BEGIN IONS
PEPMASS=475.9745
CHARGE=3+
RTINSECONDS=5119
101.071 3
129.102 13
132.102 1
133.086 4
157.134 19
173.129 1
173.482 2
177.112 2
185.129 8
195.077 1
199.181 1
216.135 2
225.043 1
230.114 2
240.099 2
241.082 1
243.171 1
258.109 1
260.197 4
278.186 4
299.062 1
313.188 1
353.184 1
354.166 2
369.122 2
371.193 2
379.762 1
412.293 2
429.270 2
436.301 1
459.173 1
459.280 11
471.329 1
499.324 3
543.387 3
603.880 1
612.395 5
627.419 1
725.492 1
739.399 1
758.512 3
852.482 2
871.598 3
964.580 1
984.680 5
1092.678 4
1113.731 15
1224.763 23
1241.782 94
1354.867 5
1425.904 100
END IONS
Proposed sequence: ALQELLSKGLIKL, 0.99
Calculated monoisotopic mass: 1424.8967 Da | Explained intensity: 82% | Bonds covered: 9 of 12 | Protein: Small ribosomal subunit protein eS25 (RPS25, P62851) | Position in protein: 87-99 | Order taken from the database: S7-K8, G9-I11
Marked peaks:
132.10 → y1
260.20 → y2
543.39 → y5
758.51 → y7
379.76 → y7 2+
871.60 → y8
436.30 → y8 2+
984.68 → y9
1113.73 → y10
1241.78 → y11
1354.87 → y12
185.13 → b2
313.19 → b3
243.17 → y2-NH3
1224.76 → y11-NH3
612.40 → y11-H2O 2+
157.13 → a2
1425.90 → precursor
216.14 → int SK
230.11 → int QE-CO
240.10 → int QE-H2O
258.11 → int QE
353.18 → int LQE-H2O
371.19 → int LQE
412.29 → int KGLI
101.07 → imm(Q)

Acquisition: This one is from Homo sapiens. Sample details: run type: fraction series; strain: SK-N-MC expressing HLA-A*02:01; material: cells; health: Ewing sarcoma; treatment: untreated; extract: HLA class I peptides (bb7.2 immunoprecipitation); fraction: 1. Protease treatment was omitted before the peptides were measured. Instrument = Orbitrap Fusion.